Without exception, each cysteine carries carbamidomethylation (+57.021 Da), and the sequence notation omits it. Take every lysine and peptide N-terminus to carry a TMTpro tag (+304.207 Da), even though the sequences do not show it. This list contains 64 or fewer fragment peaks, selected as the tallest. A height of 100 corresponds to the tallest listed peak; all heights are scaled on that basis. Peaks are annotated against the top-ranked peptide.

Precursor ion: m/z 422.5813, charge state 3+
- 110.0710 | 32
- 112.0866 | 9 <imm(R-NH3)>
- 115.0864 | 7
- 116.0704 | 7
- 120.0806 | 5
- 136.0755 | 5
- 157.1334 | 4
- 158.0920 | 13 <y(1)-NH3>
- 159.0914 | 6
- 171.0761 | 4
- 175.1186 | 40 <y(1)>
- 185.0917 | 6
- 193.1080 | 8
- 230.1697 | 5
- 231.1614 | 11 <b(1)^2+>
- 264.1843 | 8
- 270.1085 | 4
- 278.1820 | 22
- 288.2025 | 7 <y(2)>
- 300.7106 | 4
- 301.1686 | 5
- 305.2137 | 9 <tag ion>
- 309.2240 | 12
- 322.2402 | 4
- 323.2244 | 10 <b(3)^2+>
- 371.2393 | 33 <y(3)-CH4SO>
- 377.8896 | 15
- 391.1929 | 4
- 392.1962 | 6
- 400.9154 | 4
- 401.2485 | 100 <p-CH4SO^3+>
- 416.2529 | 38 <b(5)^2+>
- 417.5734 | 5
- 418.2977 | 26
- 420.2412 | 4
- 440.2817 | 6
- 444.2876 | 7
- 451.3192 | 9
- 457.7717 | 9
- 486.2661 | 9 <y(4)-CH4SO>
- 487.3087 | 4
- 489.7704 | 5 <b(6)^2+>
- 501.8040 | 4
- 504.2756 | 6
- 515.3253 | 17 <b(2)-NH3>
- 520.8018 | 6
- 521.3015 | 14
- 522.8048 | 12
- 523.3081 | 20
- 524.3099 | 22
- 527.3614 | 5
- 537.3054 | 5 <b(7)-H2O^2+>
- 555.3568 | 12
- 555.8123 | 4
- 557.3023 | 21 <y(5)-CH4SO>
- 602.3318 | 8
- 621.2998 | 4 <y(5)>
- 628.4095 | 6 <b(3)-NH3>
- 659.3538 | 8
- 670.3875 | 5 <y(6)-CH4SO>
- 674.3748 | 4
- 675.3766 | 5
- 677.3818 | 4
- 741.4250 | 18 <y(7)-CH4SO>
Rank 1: RAIADM[+15.9949]LR (0.98)
PTMs: oxidation on M6; Chemical formula: C47[13C]7H97N15[15N]2O15S; Theoretical neutral mass: 1264.7246 Da; Mass error: -2.0 ppm; Explained intensity: 49%; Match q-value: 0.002

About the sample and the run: The origin of the sample is Homo sapiens. Digestion protease: trypsin. Mass spectrometer: Orbitrap Exploris 480. Fragmentation method: HCD.